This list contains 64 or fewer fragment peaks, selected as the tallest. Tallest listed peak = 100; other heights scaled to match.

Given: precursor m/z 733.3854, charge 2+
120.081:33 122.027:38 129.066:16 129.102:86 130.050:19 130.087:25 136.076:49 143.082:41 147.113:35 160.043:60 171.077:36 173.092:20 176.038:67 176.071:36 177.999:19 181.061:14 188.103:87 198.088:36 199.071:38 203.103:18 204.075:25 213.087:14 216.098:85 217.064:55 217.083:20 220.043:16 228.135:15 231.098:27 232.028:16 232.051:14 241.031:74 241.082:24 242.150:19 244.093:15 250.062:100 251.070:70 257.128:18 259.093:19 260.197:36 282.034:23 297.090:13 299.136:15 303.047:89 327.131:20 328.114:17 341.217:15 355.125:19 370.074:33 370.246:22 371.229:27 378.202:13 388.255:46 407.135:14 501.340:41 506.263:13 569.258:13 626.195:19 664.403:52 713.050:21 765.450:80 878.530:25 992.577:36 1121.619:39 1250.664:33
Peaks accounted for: 147.11 -> y1; 260.20 -> y2; 388.26 -> y3; 501.34 -> y4; 664.40 -> y5; 765.45 -> y6; 878.53 -> y7; 992.58 -> y8; 1121.62 -> y9; 1250.66 -> y10; 216.10 -> b2; 129.10 -> y1-18; 130.09 -> y1-17; 370.25 -> y3-18; 371.23 -> y3-17; 198.09 -> b2-18; 199.07 -> b2-17; 327.13 -> b3-18; 328.11 -> b3-17; 188.10 -> a2; 378.20 -> internal LTY; 506.26 -> internal TYLQ; 136.08 -> imm(Y)
Putative IDs:
1) NTEENLTYLQLK - 0.99
Theoretical neutral mass: 1464.7460 Da; Precursor error: +7.0 ppm; Matched intensity: 43%; Bond coverage: 10 of 11; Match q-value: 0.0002; Measured neutral mass: 1464.756 Da; Residues the ladder does not order: N1-T2

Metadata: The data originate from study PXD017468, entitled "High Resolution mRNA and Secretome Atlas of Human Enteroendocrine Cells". The specimen is from Homo sapiens. Experimental condition: material: organoid conditioned medium; treatment: forskolin; dose: 10 µM; time: 24 h secretion after 5 days differentiation; extract: 10 kDa filtrate, endogenous peptides. The proteins underwent trypsin digestion. Spectra were acquired by HCD fragmentation; the instrument was Q Exactive HF.